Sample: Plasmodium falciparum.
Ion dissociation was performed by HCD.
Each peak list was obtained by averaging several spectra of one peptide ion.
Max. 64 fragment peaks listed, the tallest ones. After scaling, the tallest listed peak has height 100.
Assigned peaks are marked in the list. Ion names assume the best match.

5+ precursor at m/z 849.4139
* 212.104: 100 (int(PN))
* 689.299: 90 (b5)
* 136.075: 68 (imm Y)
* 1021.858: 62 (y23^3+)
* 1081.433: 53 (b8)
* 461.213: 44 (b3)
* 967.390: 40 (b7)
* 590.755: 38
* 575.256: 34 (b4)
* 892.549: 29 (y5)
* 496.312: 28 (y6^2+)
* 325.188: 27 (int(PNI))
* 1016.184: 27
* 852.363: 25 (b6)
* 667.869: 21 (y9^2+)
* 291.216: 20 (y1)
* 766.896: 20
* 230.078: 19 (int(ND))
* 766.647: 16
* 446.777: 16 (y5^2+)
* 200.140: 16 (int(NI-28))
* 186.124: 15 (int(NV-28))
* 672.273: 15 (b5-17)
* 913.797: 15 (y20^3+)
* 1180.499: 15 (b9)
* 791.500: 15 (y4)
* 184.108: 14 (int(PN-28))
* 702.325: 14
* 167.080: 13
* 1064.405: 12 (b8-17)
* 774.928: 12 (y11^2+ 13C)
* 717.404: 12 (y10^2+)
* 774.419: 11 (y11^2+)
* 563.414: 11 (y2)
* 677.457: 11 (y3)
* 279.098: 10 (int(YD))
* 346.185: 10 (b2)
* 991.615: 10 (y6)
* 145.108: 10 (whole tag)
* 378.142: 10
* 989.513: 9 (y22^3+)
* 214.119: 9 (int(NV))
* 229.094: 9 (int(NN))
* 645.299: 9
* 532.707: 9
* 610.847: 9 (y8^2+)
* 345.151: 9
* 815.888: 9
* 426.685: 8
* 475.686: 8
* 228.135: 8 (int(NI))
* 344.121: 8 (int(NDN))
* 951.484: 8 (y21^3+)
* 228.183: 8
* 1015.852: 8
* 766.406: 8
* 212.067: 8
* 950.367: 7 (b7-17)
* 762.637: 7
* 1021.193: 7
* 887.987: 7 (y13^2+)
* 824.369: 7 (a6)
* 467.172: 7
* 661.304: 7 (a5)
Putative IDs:
- (+144.10)-SNDNNYDNVPNIC(+57.02)SNEK(+144.10)SDNINVNNDVTNNK(+144.10)K(+144.10) (0.99)
Modifications: an iTRAQ 4-plex tag on the N-terminus, carbamidomethylation on C13, an iTRAQ 4-plex tag on K17, an iTRAQ 4-plex tag on K31 and an iTRAQ 4-plex tag on K32; Intensity explained: 80%; Backbone bonds with an ion: 22 of 31; Order not fixed by the main ion series: S1-N2, C13-D19, N20-I21, N25-D26